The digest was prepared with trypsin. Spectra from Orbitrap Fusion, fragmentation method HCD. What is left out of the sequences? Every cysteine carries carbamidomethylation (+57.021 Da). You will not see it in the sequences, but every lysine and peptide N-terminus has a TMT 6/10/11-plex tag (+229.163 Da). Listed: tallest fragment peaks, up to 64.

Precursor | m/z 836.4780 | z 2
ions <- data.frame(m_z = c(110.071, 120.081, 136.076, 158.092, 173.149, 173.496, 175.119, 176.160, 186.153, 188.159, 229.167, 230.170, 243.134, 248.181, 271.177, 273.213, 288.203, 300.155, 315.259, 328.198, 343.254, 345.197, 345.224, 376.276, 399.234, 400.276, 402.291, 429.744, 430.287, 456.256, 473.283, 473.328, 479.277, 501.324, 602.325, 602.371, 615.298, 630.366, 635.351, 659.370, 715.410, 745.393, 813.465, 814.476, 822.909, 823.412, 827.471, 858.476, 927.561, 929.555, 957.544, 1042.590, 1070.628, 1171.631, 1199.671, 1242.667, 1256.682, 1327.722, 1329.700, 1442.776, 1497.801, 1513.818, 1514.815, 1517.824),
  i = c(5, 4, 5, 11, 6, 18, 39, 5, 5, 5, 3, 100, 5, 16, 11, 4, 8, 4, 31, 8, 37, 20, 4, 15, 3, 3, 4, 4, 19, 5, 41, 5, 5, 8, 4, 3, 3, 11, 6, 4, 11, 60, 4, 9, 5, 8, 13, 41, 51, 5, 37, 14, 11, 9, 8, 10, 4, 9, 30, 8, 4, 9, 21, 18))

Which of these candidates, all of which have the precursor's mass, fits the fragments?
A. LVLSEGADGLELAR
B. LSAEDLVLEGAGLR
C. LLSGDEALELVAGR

Chosen: B (LSAEDLVLEGAGLR).

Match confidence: 0.99
Peaks accounted for: cleaved tag at 230.170, b5 at 745.393, y9 at 927.561, b6 at 858.476, y5 at 473.283, y1 at 175.119, b1 at 343.254, b7 at 957.544, a1 at 315.259, y13 at 1329.700, b2 at 430.287, y10 at 1042.590, prec-18^2+ at 827.471, y1-17 at 158.092, b4 at 630.366, y7 at 715.410, y2-17 at 271.177, b8 at 1070.628, y12 at 1242.667, y11 at 1171.631, b11 at 1327.722, y8 at 814.476, y3-17 at 328.198, b9 at 1199.671, b3 at 501.324, y2 at 288.203, a3 at 473.328, y5-17 at 456.256, a7 at 929.555, internal-LE at 243.134, b10 at 1256.682, y6 at 602.325, internal-LEG at 300.155, a2 at 402.291, y3 at 345.224, a4 at 602.371, y4-17 at 399.234